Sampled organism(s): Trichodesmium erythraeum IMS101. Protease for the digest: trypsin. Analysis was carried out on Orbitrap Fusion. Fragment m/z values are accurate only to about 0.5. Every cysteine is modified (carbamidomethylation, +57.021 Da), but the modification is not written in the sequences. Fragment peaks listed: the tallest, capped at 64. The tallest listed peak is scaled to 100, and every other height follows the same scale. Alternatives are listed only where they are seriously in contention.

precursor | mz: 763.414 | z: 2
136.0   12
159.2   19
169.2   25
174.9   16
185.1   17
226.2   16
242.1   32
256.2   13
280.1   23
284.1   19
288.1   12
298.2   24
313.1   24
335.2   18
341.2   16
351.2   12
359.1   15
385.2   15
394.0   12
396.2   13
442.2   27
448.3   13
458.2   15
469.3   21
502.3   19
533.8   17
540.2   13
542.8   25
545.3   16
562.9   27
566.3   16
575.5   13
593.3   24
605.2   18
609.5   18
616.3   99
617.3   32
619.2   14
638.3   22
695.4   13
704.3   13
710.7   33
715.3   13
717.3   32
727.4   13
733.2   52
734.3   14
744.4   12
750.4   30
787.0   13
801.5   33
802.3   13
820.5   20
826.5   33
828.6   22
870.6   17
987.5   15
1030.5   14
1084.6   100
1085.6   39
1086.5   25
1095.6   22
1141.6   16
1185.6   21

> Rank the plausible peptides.
SGPVTPWGKPALGMK [0.99]

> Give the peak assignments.
1084.6 = y_10, 616.3 = y_6, 1085.6 = y_10 isotope, 801.5 = y_8, 242.1 = b_3, 617.3 = y_6 isotope, 442.2 = b_5, 542.8 = y_10(2+), 593.3 = y_11(2+), 313.1 = a_4, 1185.6 = y_11, 159.2 = imm W, 502.3 = y_5-NH3, 335.2 = y_3, 341.2 = b_4, 987.5 = y_9, 802.3 = y_8 isotope, 448.3 = y_4, 727.4 = y_7-NH3, 744.4 = y_7

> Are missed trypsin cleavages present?
Missed sites: 0.

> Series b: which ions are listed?
b3, b4 and b5.

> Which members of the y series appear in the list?
y3, y4, y6, y7, y8, y9, y10 and y11.